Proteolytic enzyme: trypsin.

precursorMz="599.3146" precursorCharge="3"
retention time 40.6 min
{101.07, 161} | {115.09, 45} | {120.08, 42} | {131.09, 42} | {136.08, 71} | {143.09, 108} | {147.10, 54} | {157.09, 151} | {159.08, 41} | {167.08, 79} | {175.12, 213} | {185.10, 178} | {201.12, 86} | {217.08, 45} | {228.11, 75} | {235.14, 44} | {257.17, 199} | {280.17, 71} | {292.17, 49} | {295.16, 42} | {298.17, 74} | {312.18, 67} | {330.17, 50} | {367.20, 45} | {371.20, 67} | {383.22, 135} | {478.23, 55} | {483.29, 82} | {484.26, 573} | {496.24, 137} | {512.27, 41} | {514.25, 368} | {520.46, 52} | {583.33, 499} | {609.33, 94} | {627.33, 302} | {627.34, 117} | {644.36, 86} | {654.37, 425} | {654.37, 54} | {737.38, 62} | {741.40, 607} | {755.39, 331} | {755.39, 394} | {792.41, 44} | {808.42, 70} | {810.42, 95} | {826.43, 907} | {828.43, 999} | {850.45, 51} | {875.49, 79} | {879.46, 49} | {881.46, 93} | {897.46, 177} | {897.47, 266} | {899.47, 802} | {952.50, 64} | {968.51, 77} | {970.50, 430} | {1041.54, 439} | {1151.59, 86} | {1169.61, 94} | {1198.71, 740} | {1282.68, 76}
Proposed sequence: PSLSEIQAAASSAVTAHR
Confidence: 0.99
PTMs: none
Calculated mass: 1794.9224 Da
Mass error: -0.3 ppm
Matched intensity: 72%
Precursor neutral mass: 1794.922 Da
Residues the ladder does not order: P1-L3, S4-E5, A16-R18
Peak assignments:
  101.07 Imm-Q
  159.08 int. AS
  167.08 b(2)-H2O
  217.08 int. SE
  280.17 b(3)-H2O
  292.17 y(5)^2+
  295.16 y(2)-NH3
  298.17 b(3)
  330.17 int. LSE
  367.20 b(4)-H2O
  371.20 y(7)^2+
  383.22 y(3)
  484.26 y(4)
  496.24 b(5)-H2O
  512.27 y(11)-H2O^2+
  514.25 b(5)
  583.33 y(5)
  609.33 b(6)-H2O
  627.34 b(6)
  654.37 y(6)
  737.38 b(7)-H2O
  741.40 y(7)
  755.39 b(7)
  808.42 b(8)-H2O
  810.42 y(8)-H2O
  826.43 b(8)
  828.43 y(8)
  879.46 b(9)-H2O
  881.46 y(9)-H2O
  897.47 b(9)
  899.47 y(9)
  952.50 y(10)-H2O
  968.51 b(10)
  970.50 y(10)
  1041.54 y(11)
  1151.59 y(12)-H2O
  1169.61 y(12)
  1282.68 y(13)